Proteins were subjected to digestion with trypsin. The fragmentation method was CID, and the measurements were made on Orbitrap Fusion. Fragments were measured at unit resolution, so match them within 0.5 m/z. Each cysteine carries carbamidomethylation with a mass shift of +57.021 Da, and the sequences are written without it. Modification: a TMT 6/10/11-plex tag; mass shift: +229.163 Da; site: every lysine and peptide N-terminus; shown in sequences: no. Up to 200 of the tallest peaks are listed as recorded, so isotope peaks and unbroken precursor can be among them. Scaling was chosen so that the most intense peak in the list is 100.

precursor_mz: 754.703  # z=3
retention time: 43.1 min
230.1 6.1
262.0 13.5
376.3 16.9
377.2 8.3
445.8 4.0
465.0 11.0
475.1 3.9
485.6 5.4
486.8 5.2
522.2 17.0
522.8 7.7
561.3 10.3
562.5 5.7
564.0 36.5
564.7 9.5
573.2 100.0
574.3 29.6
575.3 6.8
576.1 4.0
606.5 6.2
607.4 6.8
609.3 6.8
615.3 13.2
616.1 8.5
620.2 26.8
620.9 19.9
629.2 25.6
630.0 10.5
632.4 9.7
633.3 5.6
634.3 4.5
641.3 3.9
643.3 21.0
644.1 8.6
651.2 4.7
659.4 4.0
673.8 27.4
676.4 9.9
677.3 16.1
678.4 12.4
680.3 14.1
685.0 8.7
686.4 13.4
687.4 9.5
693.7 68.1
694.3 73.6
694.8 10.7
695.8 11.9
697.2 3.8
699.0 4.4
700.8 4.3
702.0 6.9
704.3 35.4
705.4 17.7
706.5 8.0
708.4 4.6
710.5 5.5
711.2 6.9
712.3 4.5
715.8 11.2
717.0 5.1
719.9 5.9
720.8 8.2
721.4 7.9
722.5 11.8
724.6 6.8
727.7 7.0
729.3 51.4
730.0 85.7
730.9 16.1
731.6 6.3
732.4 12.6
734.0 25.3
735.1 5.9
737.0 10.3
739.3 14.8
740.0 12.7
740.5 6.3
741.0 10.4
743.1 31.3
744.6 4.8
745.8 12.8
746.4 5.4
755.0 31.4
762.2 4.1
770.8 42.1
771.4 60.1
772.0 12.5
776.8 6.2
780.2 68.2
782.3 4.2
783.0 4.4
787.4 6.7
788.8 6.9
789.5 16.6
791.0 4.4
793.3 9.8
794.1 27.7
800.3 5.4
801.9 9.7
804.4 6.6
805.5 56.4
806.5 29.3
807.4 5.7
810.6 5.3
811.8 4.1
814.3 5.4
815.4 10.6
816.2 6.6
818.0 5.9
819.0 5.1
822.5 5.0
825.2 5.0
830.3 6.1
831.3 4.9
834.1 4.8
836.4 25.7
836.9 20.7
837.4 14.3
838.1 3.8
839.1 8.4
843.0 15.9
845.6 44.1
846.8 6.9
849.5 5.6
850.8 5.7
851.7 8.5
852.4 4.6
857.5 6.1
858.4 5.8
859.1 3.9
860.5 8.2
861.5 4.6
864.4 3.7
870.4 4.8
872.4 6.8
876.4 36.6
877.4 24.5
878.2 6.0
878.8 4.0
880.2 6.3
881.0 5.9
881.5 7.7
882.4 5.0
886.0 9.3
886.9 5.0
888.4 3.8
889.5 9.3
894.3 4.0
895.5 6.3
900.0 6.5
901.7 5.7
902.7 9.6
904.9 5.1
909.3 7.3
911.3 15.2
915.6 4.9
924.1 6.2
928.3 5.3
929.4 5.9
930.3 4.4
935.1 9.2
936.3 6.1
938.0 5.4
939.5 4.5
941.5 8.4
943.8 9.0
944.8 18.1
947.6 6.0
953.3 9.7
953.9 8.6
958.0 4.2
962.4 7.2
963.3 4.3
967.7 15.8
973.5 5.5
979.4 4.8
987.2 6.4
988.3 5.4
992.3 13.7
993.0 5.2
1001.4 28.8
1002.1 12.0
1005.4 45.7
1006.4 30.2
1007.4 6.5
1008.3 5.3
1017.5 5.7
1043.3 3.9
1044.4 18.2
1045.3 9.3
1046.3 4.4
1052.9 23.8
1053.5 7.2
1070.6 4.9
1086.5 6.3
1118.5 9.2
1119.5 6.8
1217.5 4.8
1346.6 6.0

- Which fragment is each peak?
  262.0 is y2 +SR | 573.2 is y5 +PVD | 704.3 is y6 +M | 805.5 is y7 +T | 876.4 is y8 +A | 1005.4 is y9 +E | 1118.5 is y10 +L | 643.3 is b3 +FEH | 522.2 is b7^2+ | 694.3 is b10^2+ +TLE | 729.3 is b11^2+ +A | 780.2 is b12^2+ +T | 845.6 is b13^2+ +M | 1001.4 is b16^2+ +PVD | 1044.4 is b17^2+ +S | 620.2 is b9-H2O^2+ | 836.4 is b13-H2O^2+ | 615.3 is a3 | 377.2 is y3 or b1 | 629.2 is b9^2+ or y17^3+ | 574.3 is y5 13C | 644.1 is b3 13C | 705.4 is y6 13C | 806.5 is y7 13C | 877.4 is y8 13C | 1006.4 is y9 13C | 1119.5 is y10 13C

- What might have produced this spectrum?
  FEHIGDDTLEATMPVDSR
Probability: 0.99
Runners-up: nothing close